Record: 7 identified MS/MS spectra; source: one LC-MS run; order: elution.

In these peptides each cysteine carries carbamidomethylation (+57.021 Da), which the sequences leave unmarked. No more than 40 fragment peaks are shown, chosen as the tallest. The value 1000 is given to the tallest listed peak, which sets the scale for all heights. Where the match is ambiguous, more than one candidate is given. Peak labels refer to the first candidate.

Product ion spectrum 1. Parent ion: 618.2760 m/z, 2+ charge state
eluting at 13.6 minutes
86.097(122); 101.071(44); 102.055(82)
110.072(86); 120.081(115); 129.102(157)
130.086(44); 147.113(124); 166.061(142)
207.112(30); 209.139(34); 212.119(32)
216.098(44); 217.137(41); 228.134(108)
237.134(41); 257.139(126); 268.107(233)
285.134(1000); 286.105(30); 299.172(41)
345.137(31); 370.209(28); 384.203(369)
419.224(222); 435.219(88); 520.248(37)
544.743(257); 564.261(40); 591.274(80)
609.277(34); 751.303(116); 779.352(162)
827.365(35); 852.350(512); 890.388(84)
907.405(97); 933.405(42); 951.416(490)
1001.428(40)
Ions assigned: 147.113 is y1 +K, 419.224 is y4 +GSQ, 591.274 is y6 +GN[+0.9840], 751.303 is y7 +C, 852.350 is y8 +T, 951.416 is y9 +V, 544.743 is y10++ +H, 285.134 is b2 +FH, 384.203 is b3 +V, 129.102 is y1-H2O, 130.086 is y1-NH3, 933.405 is y9-H2O, 257.139 is a2, 609.277 is p-H2O++, 209.139 is internal HV-CO, 216.098 is internal SQ, 237.134 is internal HV, 101.071 is imm(Q), 110.072 is imm(H), 120.081 is imm(F)
Candidate: FHVTCGN[+0.9840]GSQK
ID confidence: near certain, 98%
Modifications: deamidation on N7
Chemical formula: C51H78N16O18S
Precursor mass error: -2.1 ppm
Bonds covered: 7 of 10
Protein match: Tripeptidyl-peptidase 2 (NEZAVI_LOCUS9684, A0A9P0HEE7)

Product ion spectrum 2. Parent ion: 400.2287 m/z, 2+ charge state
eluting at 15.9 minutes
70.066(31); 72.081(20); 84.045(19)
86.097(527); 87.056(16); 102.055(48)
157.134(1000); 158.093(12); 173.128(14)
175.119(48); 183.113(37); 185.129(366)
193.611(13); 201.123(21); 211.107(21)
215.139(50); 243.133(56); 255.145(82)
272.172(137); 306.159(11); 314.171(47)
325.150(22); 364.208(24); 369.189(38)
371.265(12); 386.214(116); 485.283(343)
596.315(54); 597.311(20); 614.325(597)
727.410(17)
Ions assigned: 175.119 is y1 +R, 272.172 is y2 +P, 386.214 is y3 +N, 485.283 is y4 +V, 614.325 is y5 +E, 727.410 is y6 +L, 364.208 is y6++, 185.129 is b2 +AL, 314.171 is b3 +E, 158.093 is y1-NH3, 255.145 is y2-NH3, 369.189 is y3-NH3, 596.315 is y5-H2O, 157.134 is a2, 215.139 is internal LE-CO, 243.133 is internal LE, 70.066 is imm(P), 72.081 is imm(V), 84.045 is imm(E-H2O), 86.097 is imm(L/I), 87.056 is imm(N), 102.055 is imm(E)
Candidate: ALEVNPR isolated at M+1
ID confidence: near certain, 99%
Modifications: none
Chemical formula: C34H59N11O11
Bonds covered: 6 of 6
Protein match: Heat shock protein 83 (NEZAVI_LOCUS5334, A0A9P0H114)

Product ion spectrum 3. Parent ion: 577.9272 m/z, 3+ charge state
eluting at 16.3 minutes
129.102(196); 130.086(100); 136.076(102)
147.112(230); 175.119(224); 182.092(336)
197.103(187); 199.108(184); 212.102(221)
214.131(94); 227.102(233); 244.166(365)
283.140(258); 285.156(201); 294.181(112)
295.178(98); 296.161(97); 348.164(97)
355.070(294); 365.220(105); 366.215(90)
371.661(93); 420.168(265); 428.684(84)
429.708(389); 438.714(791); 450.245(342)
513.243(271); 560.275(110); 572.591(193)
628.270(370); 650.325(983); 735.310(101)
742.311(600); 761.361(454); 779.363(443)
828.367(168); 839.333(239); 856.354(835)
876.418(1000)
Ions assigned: 175.119 is y1 +R, 450.245 is y3 +QF, 650.325 is y5 +AE, 779.363 is y6 +E, 876.418 is y7 +P, 438.714 is y7++, 214.131 is b2 +GR, 513.243 is b5 +PSN[+0.9840], 628.270 is b6 +D, 742.311 is b7 +N, 371.661 is b7++, 856.354 is b8 +N, 428.684 is b8++, 761.361 is y6-H2O, 429.708 is y7-H2O++, 197.103 is b2-NH3, 839.333 is b8-NH3, 420.168 is b8-NH3++, 199.108 is internal PE-CO, 212.102 is internal NP, 227.102 is internal PE
Candidate: GRPSN[+0.9840]DNNPEAEQFR
ID confidence: very likely, 95%
Modifications: deamidation on N5
Chemical formula: C70H106N24O28
Precursor mass error: -0.6 ppm
Bonds covered: 9 of 14
Protein match: RRM domain-containing protein (NEZAVI_LOCUS1742, A0A9P0GY82)

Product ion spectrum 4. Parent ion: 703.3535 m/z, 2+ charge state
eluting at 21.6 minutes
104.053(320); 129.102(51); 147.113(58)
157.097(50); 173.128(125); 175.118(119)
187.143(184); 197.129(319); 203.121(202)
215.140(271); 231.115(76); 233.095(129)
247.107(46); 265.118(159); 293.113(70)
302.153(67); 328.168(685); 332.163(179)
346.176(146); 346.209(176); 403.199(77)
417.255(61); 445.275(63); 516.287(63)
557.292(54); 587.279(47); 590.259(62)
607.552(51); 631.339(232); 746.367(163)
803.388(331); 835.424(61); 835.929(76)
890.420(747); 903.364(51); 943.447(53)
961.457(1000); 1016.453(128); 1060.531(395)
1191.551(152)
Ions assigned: 147.113 is y1 +K, 346.209 is y4 +GAA, 445.275 is y5 +V, 631.339 is y7 +GE, 746.367 is y8 +N[+0.9840], 803.388 is y9 +G, 890.420 is y10 +S, 961.457 is y11 +A, 1060.531 is y12 +V, 1191.551 is y13 +M, 215.140 is b2 +IT, 346.176 is b3 +M, 516.287 is b5 +VA, 129.102 is y1-H2O, 557.292 is y6-NH3, 943.447 is y11-H2O, 587.279 is y13-H2O++, 197.129 is b2-H2O, 328.168 is b3-H2O, 187.143 is a2, 157.097 is internal VG, 203.121 is internal MV-CO, 231.115 is internal MV, 233.095 is internal TM, 302.153 is internal MVA, 332.163 is internal TMV, 403.199 is internal TMVA, 104.053 is imm(M)
Candidate: ITMVASGN[+0.9840]GEVGAAK
ID confidence: near certain, 99%
Modifications: deamidation on N8
Chemical formula: C58H100N16O22S
Precursor mass error: +0.4 ppm
Bonds covered: 10 of 14
Protein match: Band 7 domain-containing protein (NEZAVI_LOCUS2839, A0A9P0E8H8)

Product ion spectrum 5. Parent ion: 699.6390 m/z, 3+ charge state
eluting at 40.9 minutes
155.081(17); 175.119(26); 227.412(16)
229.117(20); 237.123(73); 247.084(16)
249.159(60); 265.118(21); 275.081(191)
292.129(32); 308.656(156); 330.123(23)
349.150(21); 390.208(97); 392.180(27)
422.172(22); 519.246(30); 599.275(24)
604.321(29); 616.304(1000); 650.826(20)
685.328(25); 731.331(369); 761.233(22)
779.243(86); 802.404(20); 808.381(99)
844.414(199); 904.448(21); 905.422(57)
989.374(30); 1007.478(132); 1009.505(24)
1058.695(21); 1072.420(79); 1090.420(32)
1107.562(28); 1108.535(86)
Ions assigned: 175.119 is y1 +R, 390.208 is y3 +TN, 519.246 is y4 +E, 616.304 is y5 +P, 308.656 is y5++, 731.331 is y6 +D, 844.414 is y7 +L, 1007.478 is y8 +Y, 1108.535 is y9 +T, 989.374 is b11, 1090.420 is b12 +T, 599.275 is y5-NH3, 1072.420 is b12-H2O, 155.081 is internal GP, 229.117 is internal LD, 237.123 is internal TY-CO, 265.118 is internal TY, 392.180 is internal YLD
Candidate: GACMGDSGGPVTYLDPETNR
ID confidence: very likely, 90%
Modifications: only the fixed ones
Chemical formula: C85H133N25O33S2
Precursor mass error: +0.6 ppm
Bonds covered: 8 of 19
Protein match: Peptidase S1 domain-containing protein (NEZAVI_LOCUS11551, A0A9P0MSC8)

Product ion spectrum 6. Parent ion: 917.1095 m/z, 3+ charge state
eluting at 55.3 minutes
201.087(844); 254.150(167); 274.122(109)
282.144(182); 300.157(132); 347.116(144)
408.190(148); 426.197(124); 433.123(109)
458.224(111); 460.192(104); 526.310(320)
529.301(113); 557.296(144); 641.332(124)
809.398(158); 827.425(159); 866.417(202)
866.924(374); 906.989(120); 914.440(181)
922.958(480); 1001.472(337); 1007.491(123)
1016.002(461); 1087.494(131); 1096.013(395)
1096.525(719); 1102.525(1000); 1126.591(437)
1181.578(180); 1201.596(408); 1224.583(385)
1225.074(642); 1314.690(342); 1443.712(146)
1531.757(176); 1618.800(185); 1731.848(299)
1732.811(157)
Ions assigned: 526.310 is y4, 641.332 is y5 +D, 827.425 is y6 +W, 914.440 is y7 +S, 1001.472 is y8 +S, 1102.525 is y9 +T, 1201.596 is y10 +V, 1314.690 is y11 +L, 1443.712 is y12 +E, 809.398 is y14++ +SS, 1731.848 is y15 +N, 866.417 is y15++, 922.958 is y16++ +L, 1016.002 is y17++ +W, 1096.013 is y18++ +C, 1224.583 is y21++ +SGL, 201.087 is b2 +EA, 300.157 is b3 +V, 557.296 is b6 +SGL, 1007.491 is y17-NH3++, 1087.494 is y18-NH3++, 282.144 is b3-H2O, 426.197 is b5-H2O, 529.301 is a6, 274.122 is internal LC, 347.116 is internal CW, 866.924 is y15++ 13C, 1225.074 is y21++ 13C
Candidate: EAVSGLCWLNSSELVTSSWDHTLR isolated at M+2
ID confidence: near certain, 99%
Modifications: only the fixed ones
Chemical formula: C119H183N33O40S
Bonds covered: 16 of 23
Protein match: Ribosome biogenesis protein WDR12 homolog (NEZAVI_LOCUS6263, A0A9P0H663)

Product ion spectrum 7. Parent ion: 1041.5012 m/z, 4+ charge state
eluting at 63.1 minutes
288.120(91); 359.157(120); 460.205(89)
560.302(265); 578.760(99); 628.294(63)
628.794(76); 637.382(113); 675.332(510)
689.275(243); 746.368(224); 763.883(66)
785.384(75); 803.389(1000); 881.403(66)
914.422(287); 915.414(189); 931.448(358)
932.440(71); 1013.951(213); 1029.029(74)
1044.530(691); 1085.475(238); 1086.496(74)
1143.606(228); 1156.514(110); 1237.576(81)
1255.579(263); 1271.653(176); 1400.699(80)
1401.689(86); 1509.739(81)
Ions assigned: 560.302 is y5, 675.332 is y6 +N[+0.9840], 746.368 is y7 +A, 803.389 is y8 +G, 931.448 is y9 +Q, 1044.530 is y10 +L, 1143.606 is y11 +V, 1271.653 is y12 +Q, 1400.699 is y13 +E, 288.120 is b3 +TDA, 359.157 is b4 +A, 460.205 is b5 +T, 689.275 is b7 +ND, 1085.475 is b11, 1156.514 is b12 +A, 1255.579 is b13 +V, 785.384 is y8-H2O, 914.422 is y9-NH3, 1237.576 is b13-H2O
Candidate: TDAATNDPEGIAVLGTLYCEATANSNLEQVLQGAN[+0.9840]GEQVK
ID confidence: very likely, 90%
Modifications: deamidation on N35
Chemical formula: C174H280N48O68S
Precursor mass error: +2.6 ppm
Bonds covered: 16 of 39
Protein match: Carbonic anhydrase (NEZAVI_LOCUS622, A0A9P0E6A7)

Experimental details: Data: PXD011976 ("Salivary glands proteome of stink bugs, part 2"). The sample was obtained from Nezara viridula. The sample: material: salivary glands; sex and stage: mature female; extract: soluble protein extract, trypsin digest. The digestion used trypsin. Data acquired on Q Exactive Plus.